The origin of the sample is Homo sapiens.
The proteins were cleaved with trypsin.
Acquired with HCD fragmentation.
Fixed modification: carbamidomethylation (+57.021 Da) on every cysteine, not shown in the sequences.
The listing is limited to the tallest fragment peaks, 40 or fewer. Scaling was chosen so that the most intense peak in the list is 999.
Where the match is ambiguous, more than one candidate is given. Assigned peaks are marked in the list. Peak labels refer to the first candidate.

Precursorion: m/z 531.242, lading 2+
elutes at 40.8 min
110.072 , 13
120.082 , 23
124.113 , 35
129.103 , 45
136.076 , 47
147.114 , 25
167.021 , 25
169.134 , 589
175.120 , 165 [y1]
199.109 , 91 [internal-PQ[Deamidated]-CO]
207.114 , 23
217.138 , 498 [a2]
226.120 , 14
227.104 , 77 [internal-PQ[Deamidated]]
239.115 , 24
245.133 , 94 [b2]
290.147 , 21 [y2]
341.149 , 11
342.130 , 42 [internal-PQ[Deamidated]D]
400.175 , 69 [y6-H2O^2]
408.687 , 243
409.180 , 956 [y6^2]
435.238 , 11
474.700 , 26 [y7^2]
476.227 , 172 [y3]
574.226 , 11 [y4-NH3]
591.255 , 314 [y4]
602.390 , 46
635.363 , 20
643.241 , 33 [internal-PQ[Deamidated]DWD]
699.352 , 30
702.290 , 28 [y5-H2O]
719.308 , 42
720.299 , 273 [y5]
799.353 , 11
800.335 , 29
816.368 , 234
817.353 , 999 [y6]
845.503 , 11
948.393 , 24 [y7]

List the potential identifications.
LMPQ[Deamidated]DWDR - confident